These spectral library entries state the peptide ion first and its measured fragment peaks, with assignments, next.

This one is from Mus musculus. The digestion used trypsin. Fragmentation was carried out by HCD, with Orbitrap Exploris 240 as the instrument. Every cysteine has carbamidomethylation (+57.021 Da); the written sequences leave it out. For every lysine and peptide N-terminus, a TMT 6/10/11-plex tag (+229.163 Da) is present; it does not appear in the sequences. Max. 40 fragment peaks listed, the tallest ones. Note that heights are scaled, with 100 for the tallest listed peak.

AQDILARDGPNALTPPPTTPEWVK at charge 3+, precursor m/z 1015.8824
195.110=11 "PP internal"
230.166=36 "cleaved tag"
273.208=8 "a1"
301.202=9 "b1"
376.270=43 "y1"
413.175=8 "PEW internal"
475.337=20 "y2"
494.253=9 "PPPTT internal"
499.294=13 "b7++"
508.301=32
520.816=26
544.284=43 "b3"
556.808=100 "b8++"
569.331=11
642.353=41 "y9++"
657.367=13 "b4"
661.413=33 "y3"
690.871=23
712.384=18
726.382=21 "b12++"
768.926=18
770.447=18 "b5"
782.922=17 "b13++"
791.377=8
811.434=14
819.449=13
824.443=15 "b14-H2O++"
833.445=19 "b14++"
841.486=10 "b6"
887.503=84 "y5"
988.550=13 "y6"
1089.596=8 "y7"
1112.607=49 "b8"
1186.647=30 "y8"
1283.696=33 "y9"
1380.747=36
1621.865=11
1637.890=17 "a14"
1647.880=7 "b14-H2O"
1665.883=12 "b14"
Reliability: fairly confident, 95%